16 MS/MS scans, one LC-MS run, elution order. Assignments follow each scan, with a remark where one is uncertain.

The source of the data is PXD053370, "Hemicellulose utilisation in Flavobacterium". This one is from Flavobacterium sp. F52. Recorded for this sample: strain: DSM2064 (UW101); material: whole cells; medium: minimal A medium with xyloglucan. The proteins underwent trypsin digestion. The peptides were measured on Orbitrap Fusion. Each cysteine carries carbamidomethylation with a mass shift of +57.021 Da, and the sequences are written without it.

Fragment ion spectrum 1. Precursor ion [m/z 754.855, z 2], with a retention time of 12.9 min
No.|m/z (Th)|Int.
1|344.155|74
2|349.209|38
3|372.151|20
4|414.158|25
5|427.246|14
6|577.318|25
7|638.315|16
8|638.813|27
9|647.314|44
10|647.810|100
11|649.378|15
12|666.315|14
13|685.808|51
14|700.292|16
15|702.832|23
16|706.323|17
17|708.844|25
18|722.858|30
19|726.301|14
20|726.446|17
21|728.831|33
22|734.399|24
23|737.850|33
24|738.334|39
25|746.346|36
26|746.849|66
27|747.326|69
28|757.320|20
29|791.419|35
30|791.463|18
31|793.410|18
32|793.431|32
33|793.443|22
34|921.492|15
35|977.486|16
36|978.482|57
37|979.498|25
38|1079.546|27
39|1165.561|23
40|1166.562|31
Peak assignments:
m/z 349.209: y3 +TTK
m/z 734.399: y7
m/z 791.419: y8 +G
m/z 977.486: y10 +GE
m/z 1165.561: y12 +ST
m/z 647.314: y13²⁺ +Q
m/z 344.155: b3 +SQQ
m/z 638.315: y13-H2O²⁺
m/z 702.832: y14-NH3²⁺
m/z 414.158: b4-NH3
m/z 700.292: b7-H2O
m/z 746.346: p-NH3²⁺
m/z 1166.562: y12 iso1
Best match: SQQSTGEGSANLTTK
Est. probability: 0.90
Mods: none; Residues the ladder does not order: S1-Q2, S4-T5, G6-E7, S9-L12, T13-K15

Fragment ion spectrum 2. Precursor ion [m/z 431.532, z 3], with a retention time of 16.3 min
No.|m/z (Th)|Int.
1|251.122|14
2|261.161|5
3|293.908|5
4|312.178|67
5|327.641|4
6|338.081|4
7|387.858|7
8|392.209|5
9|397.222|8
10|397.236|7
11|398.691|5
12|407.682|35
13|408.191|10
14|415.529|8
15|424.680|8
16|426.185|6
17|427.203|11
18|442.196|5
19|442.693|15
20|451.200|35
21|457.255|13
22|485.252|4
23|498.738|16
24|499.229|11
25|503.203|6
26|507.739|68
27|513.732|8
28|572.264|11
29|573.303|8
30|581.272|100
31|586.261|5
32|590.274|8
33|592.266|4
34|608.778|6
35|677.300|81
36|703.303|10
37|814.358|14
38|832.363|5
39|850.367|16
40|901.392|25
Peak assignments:
m/z 312.178: y2 +HR
m/z 427.203: y3 +D
m/z 590.274: y4 +Y
m/z 677.300: y5 +S
m/z 814.358: y6 +H
m/z 407.682: y6²⁺
m/z 901.392: y7 +S
m/z 451.200: y7²⁺
m/z 507.739: y8²⁺ +L
m/z 581.272: y9²⁺ +F
m/z 572.264: y4-H2O
m/z 442.196: y7-H2O²⁺
m/z 498.738: y8-H2O²⁺
m/z 499.229: y8-NH3²⁺
m/z 251.122: a2
m/z 261.161: internal FL
m/z 485.252: internal FLSH
Best match: MFLSHSYDHR
Est. probability: 0.99
Mods: none; Residues the ladder does not order: H9-R10

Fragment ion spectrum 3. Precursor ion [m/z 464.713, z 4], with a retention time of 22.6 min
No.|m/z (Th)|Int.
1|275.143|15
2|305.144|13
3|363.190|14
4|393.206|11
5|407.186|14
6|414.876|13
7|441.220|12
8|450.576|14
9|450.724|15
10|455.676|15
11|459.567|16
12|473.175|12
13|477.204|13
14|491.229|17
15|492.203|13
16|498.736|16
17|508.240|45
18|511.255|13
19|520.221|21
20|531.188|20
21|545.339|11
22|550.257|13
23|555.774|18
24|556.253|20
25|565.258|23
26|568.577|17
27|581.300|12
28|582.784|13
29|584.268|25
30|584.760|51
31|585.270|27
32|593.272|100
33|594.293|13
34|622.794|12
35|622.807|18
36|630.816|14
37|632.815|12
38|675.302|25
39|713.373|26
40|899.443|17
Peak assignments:
m/z 713.373: y5
m/z 899.443: y6 +W
m/z 593.272: y9²⁺ +GND
m/z 393.206: b3 +TKY
m/z 508.240: b4 +D
m/z 441.220: y6-H2O²⁺
m/z 498.736: y7-H2O²⁺
m/z 556.253: y8-NH3²⁺
m/z 584.268: y9-H2O²⁺
m/z 584.760: y9-NH3²⁺
m/z 473.175: internal GNDW
Best match: TKYDYGNDWDKWHK
Est. probability: 0.90
Mods: none; Residues the ladder does not order: T1-Y3, G6-D8, D10-K14

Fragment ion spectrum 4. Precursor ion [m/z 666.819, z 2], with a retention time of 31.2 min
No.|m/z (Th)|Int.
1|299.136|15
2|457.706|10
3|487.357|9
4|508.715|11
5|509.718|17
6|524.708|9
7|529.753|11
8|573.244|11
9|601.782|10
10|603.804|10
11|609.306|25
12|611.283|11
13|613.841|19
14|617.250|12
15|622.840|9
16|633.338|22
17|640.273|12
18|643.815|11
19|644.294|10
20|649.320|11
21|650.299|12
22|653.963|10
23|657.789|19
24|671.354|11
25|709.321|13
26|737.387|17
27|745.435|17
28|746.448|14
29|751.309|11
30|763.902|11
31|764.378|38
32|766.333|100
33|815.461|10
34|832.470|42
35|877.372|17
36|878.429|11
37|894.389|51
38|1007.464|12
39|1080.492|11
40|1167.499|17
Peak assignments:
m/z 633.338: y6
m/z 764.378: y7 +M
m/z 878.429: y8 +N
m/z 1007.464: y9 +E
m/z 609.306: y11²⁺ +PL
Best match: DPLENMGAQMVK
Est. probability: 0.90
Mods: none; Residues the ladder does not order: P2-L3, G7-K12

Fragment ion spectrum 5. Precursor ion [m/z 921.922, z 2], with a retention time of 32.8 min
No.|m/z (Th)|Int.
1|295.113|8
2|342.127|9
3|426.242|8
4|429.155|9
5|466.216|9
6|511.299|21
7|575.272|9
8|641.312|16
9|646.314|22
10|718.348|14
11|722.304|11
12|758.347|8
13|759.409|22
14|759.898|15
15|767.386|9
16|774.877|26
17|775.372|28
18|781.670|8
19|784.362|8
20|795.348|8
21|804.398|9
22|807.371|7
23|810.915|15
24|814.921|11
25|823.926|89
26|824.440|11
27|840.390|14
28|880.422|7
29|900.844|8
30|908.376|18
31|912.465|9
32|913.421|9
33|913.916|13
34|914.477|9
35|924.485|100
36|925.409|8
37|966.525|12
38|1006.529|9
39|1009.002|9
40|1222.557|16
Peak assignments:
m/z 722.304: y6
m/z 908.376: y7 +W
m/z 774.877: y13²⁺
m/z 840.390: y14²⁺ +M
m/z 295.113: b2 +YM
m/z 807.371: b7
m/z 913.421: p-NH3²⁺
m/z 775.372: y13²⁺ iso1
m/z 913.916: p-NH3²⁺ iso1
Best match: YMIDVANKWEEGEMK
Est. probability: 0.90
Mods: none; Residues the ladder does not order: I3-N7, E10-K15

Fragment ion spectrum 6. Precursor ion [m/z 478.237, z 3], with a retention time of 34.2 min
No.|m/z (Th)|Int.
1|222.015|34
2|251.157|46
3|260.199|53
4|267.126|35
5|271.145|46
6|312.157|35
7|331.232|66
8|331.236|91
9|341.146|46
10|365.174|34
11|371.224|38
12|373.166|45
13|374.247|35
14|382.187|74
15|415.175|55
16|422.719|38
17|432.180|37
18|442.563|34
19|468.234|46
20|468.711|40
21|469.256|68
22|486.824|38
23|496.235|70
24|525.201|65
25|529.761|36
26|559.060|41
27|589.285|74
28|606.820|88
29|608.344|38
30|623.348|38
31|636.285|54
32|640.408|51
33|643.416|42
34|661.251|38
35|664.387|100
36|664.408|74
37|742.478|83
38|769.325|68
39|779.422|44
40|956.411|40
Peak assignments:
m/z 260.199: y2 +IK
m/z 331.236: y3 +A
m/z 664.387: y5 +WF
m/z 779.422: y6 +D
m/z 382.187: b3 +MLH
m/z 496.235: b4 +N
m/z 769.325: b7 +ASD
m/z 636.285: b6-H2O
Best match: MLHNASDWFAIK
Est. probability: 0.99
Mods: none; Residues the ladder does not order: M1-H3, A5-S6, W8-F9, I11-K12

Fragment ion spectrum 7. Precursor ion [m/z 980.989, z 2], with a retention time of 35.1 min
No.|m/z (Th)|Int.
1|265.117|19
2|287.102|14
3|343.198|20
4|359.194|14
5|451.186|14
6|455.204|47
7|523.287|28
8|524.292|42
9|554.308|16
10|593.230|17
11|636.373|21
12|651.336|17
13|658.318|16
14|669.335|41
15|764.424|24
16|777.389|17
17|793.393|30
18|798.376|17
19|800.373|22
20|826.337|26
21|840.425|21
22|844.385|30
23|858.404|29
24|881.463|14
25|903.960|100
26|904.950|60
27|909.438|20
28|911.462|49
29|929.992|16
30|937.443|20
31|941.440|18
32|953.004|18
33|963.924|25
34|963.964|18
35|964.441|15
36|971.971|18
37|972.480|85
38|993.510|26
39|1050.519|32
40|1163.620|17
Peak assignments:
m/z 523.287: y4
m/z 636.373: y5 +I
m/z 764.424: y6 +Q
m/z 993.510: y8 +ND
m/z 1050.519: y9 +G
m/z 1163.620: y10 +I
m/z 903.960: y15²⁺
m/z 455.204: b4
m/z 669.335: b6 +TL
m/z 798.376: b7 +E
m/z 911.462: b8 +I
m/z 793.393: b14²⁺
m/z 359.194: y3-NH3
m/z 651.336: b6-H2O
m/z 971.971: p-H2O²⁺
m/z 972.480: p-NH3²⁺
m/z 265.117: internal YT
Best match: GPHYTLEIGNDQIFQTK
Est. probability: 0.99
Mods: none; Residues the ladder does not order: G1-P2, H3-Y4, T5-L6, N10-D11, Q15-K17

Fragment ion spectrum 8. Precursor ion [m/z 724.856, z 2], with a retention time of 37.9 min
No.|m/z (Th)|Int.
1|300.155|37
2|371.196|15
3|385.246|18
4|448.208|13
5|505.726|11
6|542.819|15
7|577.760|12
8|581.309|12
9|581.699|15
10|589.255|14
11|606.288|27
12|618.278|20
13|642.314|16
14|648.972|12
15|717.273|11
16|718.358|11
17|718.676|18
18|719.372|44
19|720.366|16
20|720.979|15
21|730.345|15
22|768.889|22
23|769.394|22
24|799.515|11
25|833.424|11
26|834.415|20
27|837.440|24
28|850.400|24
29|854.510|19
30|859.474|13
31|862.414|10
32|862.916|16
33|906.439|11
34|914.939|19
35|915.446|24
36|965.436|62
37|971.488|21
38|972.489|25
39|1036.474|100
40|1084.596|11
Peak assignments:
m/z 606.288: y5
m/z 719.372: y6 +I
m/z 965.436: y8 +DM
m/z 1036.474: y9 +A
m/z 300.155: b3 +IDA
m/z 730.345: b7
m/z 589.255: y5-NH3
m/z 371.196: internal DAIA
Best match: IDAIADMIDQSTR
Est. probability: 0.99
Mods: none; Residues the ladder does not order: I1-A3, D6-M7, D9-R13

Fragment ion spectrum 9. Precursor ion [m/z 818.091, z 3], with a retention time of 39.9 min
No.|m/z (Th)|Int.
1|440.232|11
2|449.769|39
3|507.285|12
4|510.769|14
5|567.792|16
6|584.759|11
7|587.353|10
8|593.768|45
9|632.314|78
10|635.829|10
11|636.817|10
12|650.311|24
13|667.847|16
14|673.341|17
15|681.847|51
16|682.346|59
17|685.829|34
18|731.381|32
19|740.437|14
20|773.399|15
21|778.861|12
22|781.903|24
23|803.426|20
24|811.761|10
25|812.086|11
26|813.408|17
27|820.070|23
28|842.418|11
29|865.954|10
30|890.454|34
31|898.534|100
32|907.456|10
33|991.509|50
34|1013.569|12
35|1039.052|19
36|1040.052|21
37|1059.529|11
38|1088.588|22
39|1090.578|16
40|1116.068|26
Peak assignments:
m/z 587.353: y5
m/z 803.426: y7 +TD
m/z 890.454: y8 +S
m/z 991.509: y9 +T
m/z 1090.578: y10 +V
m/z 773.399: y14²⁺
m/z 907.456: b7
m/z 510.769: b8²⁺ +I
m/z 567.792: b9²⁺ +N
m/z 632.314: b10²⁺ +E
m/z 681.847: b11²⁺ +V
m/z 731.381: b12²⁺ +V
m/z 781.903: b13²⁺ +T
m/z 673.341: b11-NH3²⁺
m/z 812.086: p-H2O³⁺
m/z 682.346: b11²⁺ iso1
Best match: IRHEQGWINEVVTSTDELVAR
Est. probability: 0.90
Mods: none; Residues the ladder does not order: I1-W7, T15-D16, E17-R21

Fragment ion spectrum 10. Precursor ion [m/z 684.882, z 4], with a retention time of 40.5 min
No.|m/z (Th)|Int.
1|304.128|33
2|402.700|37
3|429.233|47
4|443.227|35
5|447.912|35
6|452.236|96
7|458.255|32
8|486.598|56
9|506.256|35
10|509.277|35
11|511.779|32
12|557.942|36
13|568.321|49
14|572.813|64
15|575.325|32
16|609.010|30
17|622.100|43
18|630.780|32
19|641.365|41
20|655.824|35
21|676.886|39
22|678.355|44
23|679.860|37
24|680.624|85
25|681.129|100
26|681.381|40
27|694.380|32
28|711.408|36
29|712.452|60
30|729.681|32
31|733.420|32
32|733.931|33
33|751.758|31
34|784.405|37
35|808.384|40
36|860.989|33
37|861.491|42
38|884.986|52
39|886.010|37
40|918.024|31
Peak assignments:
m/z 712.452: y6
m/z 860.989: y14²⁺
m/z 402.700: b7²⁺
m/z 452.236: b8²⁺ +V
m/z 572.813: b10²⁺ +IQ
m/z 443.227: b8-H2O²⁺
m/z 680.624: p-NH3⁴⁺
m/z 861.491: y14²⁺ iso1
Best match: ESIHLHSVIQQIAYNYKPLLLEK
Est. probability: 0.60

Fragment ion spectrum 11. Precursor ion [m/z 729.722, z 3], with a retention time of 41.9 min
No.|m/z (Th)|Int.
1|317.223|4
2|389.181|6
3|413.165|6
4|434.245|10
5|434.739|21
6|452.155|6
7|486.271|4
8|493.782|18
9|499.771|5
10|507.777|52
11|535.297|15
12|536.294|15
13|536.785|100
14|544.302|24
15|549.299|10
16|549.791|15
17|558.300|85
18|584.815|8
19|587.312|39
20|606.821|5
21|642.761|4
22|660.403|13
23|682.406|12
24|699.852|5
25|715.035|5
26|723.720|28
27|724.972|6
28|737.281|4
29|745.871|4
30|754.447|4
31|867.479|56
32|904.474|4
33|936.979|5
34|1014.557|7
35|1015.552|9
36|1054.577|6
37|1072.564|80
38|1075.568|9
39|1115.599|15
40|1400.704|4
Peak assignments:
m/z 317.223: y3 +IGK
m/z 660.403: y6 +PFV
m/z 904.474: y8 +DE
m/z 1072.564: y10 +PA
m/z 536.785: y10²⁺
m/z 587.312: y11²⁺ +T
m/z 867.479: b8
m/z 434.245: b8²⁺
m/z 1014.557: b9 +F
m/z 507.777: b9²⁺
m/z 1115.599: b10 +T
m/z 558.300: b10²⁺
m/z 606.821: b11²⁺ +P
m/z 699.852: b13²⁺ +AD
m/z 549.299: b10-H2O²⁺
m/z 549.791: b10-NH3²⁺
m/z 723.720: p-H2O³⁺
m/z 413.165: internal PADE
Best match: FGRPVVPNFTPADEPFVIGK
Est. probability: 0.90
Mods: none; Protein: 1-deoxy-D-xylulose-5-phosphate synthase (dxs_2, A0AAC9GIG9); Residues the ladder does not order: F1-N8, P15-V17, I18-K20

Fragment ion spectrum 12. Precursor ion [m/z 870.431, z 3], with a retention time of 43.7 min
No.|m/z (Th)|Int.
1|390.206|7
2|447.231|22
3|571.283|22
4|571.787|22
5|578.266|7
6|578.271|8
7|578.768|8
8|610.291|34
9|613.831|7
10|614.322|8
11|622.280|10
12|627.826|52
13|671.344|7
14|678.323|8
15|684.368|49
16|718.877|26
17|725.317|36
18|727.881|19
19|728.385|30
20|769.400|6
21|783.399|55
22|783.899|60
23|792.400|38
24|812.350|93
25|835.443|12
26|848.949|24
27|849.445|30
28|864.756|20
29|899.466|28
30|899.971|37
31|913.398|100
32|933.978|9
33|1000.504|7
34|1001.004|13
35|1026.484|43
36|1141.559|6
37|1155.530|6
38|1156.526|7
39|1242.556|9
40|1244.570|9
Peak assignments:
m/z 390.206: y3 +QSR
m/z 447.231: y4 +G
m/z 610.291: y5 +Y
m/z 725.317: y6 +D
m/z 812.350: y7 +S
m/z 913.398: y8 +T
m/z 1026.484: y9 +I
m/z 1155.530: y10 +E
m/z 578.266: y10²⁺
m/z 1242.556: y11 +S
m/z 678.323: y12²⁺ +L
m/z 1141.559: b9
m/z 571.283: b9²⁺
m/z 627.826: b10²⁺ +I
m/z 684.368: b11²⁺ +L
m/z 727.881: b12²⁺ +S
m/z 792.400: b13²⁺ +E
m/z 848.949: b14²⁺ +I
m/z 899.466: b15²⁺ +T
m/z 1000.504: b17²⁺ +SD
m/z 718.877: b12-H2O²⁺
m/z 783.399: b13-H2O²⁺
m/z 783.899: b13-NH3²⁺
m/z 933.978: b16-H2O²⁺
m/z 864.756: p-NH3³⁺
m/z 571.787: b9²⁺ iso1
m/z 578.768: y10²⁺ iso1
m/z 728.385: b12²⁺ iso1
m/z 849.445: b14²⁺ iso1
m/z 899.971: b15²⁺ iso1
m/z 1001.004: b17²⁺ iso1
m/z 1156.526: y10 iso1
Best match: WILDRNDVEILSEITSDYGQSR
Est. probability: 0.99
Mods: none; Residues the ladder does not order: W1-E9, Q20-R22

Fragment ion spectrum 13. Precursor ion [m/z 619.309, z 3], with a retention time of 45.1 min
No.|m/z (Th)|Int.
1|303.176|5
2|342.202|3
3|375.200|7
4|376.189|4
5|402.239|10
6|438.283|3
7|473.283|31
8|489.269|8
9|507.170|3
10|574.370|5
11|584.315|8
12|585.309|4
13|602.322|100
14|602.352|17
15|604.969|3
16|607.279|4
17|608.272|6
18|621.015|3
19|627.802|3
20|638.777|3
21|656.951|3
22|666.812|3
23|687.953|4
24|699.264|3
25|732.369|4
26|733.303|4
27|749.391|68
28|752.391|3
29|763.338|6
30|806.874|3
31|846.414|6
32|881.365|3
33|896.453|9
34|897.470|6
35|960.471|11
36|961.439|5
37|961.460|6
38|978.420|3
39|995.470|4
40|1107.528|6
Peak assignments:
m/z 303.176: y2 +QR
m/z 402.239: y3 +V
m/z 473.283: y4 +A
m/z 602.322: y5 +E
m/z 749.391: y6 +F
m/z 375.200: y6²⁺
m/z 896.453: y7 +F
m/z 627.802: y10²⁺ +DEN
m/z 342.202: b3 +LID
m/z 489.269: b4 +F
m/z 602.352: b5 +L
m/z 846.414: b7 +DE
m/z 960.471: b8 +N
m/z 1107.528: b9 +F
m/z 584.315: y5-H2O
m/z 585.309: y5-NH3
m/z 732.369: y6-NH3
m/z 806.874: y13-NH3²⁺
Best match: LIDFLDENFFEAVQR
Est. probability: 0.99
Mods: none; Residues the ladder does not order: L1-D3, D6-E7, Q14-R15

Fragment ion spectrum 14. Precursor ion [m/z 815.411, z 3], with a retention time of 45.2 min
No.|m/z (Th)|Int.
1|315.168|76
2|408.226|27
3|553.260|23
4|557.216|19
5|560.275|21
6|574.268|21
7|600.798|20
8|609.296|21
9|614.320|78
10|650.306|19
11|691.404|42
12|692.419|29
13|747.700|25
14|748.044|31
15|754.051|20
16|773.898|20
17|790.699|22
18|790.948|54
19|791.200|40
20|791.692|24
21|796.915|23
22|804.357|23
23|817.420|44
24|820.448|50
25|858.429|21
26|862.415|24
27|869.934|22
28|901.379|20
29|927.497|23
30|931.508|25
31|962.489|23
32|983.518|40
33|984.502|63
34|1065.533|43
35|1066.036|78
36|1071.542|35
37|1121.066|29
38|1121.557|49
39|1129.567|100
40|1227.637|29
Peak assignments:
m/z 408.226: y3 +FNK
m/z 691.404: y6 +GLL
m/z 820.448: y7 +E
m/z 983.518: y8 +Y
m/z 1227.637: y10 +PF
m/z 614.320: y10²⁺
m/z 869.934: y14²⁺
m/z 1065.533: y17²⁺ +YDL
m/z 1129.567: y18²⁺ +Q
m/z 315.168: b3 +SVQ
m/z 609.296: b10²⁺
m/z 1121.066: y18-NH3²⁺
m/z 600.798: b10-NH3²⁺
m/z 1066.036: y17²⁺ iso1
Best match: SVQYDLFHNLPFYEGLLFNK
Est. probability: 0.90
Mods: none; Residues the ladder does not order: S1-V2, Y4-L6, F7-L10, P11-F12, G15-L17, F18-K20

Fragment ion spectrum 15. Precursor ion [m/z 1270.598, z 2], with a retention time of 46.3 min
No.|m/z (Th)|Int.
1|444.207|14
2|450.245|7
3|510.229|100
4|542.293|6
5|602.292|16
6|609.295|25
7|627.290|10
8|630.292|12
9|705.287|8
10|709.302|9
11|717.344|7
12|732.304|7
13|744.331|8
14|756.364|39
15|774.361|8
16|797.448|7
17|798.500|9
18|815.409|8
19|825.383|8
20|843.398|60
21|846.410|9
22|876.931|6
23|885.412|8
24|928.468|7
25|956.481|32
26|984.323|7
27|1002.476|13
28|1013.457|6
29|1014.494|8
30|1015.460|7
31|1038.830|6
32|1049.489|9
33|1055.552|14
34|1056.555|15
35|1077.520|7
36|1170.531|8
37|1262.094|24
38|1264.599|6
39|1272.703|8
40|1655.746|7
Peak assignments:
m/z 510.229: y4
m/z 609.295: y5 +V
m/z 756.364: y6 +F
m/z 885.412: y7 +E
m/z 1013.457: y8 +Q
m/z 1170.531: y20²⁺
m/z 444.207: b5
m/z 630.292: b6 +W
m/z 744.331: b7 +N
m/z 843.398: b8 +V
m/z 956.481: b9 +L
m/z 1055.552: b10 +V
m/z 825.383: b8-H2O
m/z 602.292: a6
m/z 1262.094: p-NH3²⁺
m/z 1056.555: b10 iso1
Best match: VTAGDWNVLVEDDIQEFVGYDR
Est. probability: 0.50
Not ruled out: VTAGDWNVIVEDDIQEFVGYDR (prob. 0.50)
These differ only by I and L, which have the same mass.

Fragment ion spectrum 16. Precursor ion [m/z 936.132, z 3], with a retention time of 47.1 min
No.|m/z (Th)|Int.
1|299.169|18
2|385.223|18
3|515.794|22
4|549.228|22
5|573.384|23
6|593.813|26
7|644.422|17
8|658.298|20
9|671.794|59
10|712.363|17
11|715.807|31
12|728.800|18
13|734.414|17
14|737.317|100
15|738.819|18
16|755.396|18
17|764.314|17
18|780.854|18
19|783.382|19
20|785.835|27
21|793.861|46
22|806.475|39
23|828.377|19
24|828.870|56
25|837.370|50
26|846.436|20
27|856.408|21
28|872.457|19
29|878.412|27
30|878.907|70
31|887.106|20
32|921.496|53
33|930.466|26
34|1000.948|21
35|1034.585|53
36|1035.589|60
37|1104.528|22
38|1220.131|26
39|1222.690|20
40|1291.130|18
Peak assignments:
m/z 806.475: y7
m/z 921.496: y8 +D
m/z 1034.585: y9 +L
m/z 299.169: b3 +NIA
m/z 671.794: b12²⁺
m/z 737.317: b13²⁺ +M
m/z 793.861: b14²⁺ +L
m/z 837.370: b15²⁺ +S
m/z 1000.948: b18²⁺ +VLD
m/z 846.436: y15-H2O²⁺
m/z 878.412: b8-NH3
m/z 728.800: b13-NH3²⁺
m/z 828.377: b15-H2O²⁺
m/z 828.870: b15-NH3²⁺
m/z 930.466: p-NH3³⁺
m/z 1035.589: y9 iso1
Best match: NIANM[Oxidation]VVHSDMNMLSVLDYAVNVLK
Est. probability: 0.40
Not ruled out: NIANMVVHSDM[Oxidation]NMLSVLDYAVNVLK (prob. 0.40); NIANMVVHSDMNM[Oxidation]LSVLDYAVNVLK (prob. 0.05)
The fragments leave the site open.